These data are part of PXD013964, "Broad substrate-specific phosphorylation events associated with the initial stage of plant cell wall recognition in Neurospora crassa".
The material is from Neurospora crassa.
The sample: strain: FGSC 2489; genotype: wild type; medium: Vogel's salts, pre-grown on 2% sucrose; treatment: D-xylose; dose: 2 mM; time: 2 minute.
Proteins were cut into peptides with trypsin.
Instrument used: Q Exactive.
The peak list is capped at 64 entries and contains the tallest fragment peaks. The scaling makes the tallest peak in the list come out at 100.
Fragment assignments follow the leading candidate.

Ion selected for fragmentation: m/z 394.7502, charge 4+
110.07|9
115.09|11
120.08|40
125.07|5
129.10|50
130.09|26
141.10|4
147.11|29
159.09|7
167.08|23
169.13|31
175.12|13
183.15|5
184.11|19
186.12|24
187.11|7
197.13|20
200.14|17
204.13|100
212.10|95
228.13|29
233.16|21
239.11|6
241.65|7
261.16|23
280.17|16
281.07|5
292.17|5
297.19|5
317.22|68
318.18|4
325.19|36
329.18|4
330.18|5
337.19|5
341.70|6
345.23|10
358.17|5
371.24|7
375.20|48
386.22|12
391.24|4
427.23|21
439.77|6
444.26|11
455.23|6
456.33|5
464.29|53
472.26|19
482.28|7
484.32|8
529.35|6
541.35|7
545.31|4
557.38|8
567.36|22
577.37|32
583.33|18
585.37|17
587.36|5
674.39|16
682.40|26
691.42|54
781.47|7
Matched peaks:
| m/z | ion |
|---|---|
| 175.12 | y1 +R |
| 345.23 | y3 +AV |
| 482.28 | y4 +H |
| 241.65 | y4++ |
| 583.33 | y5 +T |
| 292.17 | y5++ |
| 682.40 | y6 +V |
| 341.70 | y6++ |
| 781.47 | y7 +V |
| 391.24 | y7++ |
| 261.16 | y7+++ |
| 439.77 | y8++ +P |
| 371.24 | b3 +RIT |
| 186.12 | b3++ |
| 484.32 | b4 +L |
| 585.37 | b5 +T |
| 567.36 | b5-H2O |
| 456.33 | a4 |
| 557.38 | a5 |
| 110.07 | imm. H |
Peptide matches:
1) RITLTLPVVTHAVR: highly likely
Formula: C71H126N22O18
Theoretical neutral mass: 1574.9620 Da
Share of listed intensity explained: 19%
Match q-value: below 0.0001
Neutral mass: 1574.972 Da